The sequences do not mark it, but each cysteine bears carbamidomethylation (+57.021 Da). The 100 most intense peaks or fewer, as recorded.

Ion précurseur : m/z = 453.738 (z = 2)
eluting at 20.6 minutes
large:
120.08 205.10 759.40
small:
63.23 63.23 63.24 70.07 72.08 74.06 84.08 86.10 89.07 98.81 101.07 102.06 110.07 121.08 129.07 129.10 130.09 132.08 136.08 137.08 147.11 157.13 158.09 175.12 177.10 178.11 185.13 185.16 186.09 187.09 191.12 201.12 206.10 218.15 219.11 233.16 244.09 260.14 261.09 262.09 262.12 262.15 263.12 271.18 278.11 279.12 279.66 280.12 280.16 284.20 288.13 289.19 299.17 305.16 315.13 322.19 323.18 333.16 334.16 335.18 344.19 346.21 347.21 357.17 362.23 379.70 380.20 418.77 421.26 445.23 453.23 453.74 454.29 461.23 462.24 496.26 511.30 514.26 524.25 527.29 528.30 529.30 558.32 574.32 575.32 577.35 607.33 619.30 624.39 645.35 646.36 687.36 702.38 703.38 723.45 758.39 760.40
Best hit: FGGALDGAAK
Estimated probability: 99%
Modifications: none
Formula: C40H63N11O13
Explained intensity: 76%
Cleavages seen: 9 of 9
Organism: Psylliodes chrysocephalus
Neutral mass: 905.461 Da
Residues the ladder does not order: none
Explained peaks: 120.08 is F immonium, 205.10 is b2, 759.40 is y9, 177.10 is a2, 702.38 is y8, 86.10 is L/I immonium, 262.12 is b3, 157.13 is AL-28 internal, 346.21 is y4, 760.40 is y9 isotope, 574.32 is y6, 121.08 is F immonium isotope, 461.23 is y5, 185.13 is AL internal, 703.38 is y8 isotope, 218.15 is y2, 129.10 is y1-18, 305.16 is a4, 147.11 is y1, 453.74 is parent(2+), 206.10 is b2 isotope, 645.35 is y7, 333.16 is b4, 575.32 is y6 isotope, 186.09 is GGA internal, 101.07 is GA-28 internal, 84.08 is K-17 immonium, 130.09 is y1-17, 129.07 is GA internal, 646.36 is y7 isotope, 347.21 is y4 isotope, 178.11 is a2 isotope, 244.09 is DGA internal, 263.12 is b3 isotope, 289.19 is y3, 462.24 is y5 isotope, 315.13 is DGAA internal, 271.18 is y3-18, 357.17 is GALD internal, 201.12 is y2-17, 299.17 is GGAL internal, 323.18 is y7(2+), 334.16 is b4 isotope, 187.09 is b2-18

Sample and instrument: Sampled organism(s): Psylliodes chrysocephalus. Conditions of this sample: material: whole body, adult females (pool of 4). Proteolytic enzyme: trypsin. Fragment spectra were generated by HCD and measured on Q Exactive.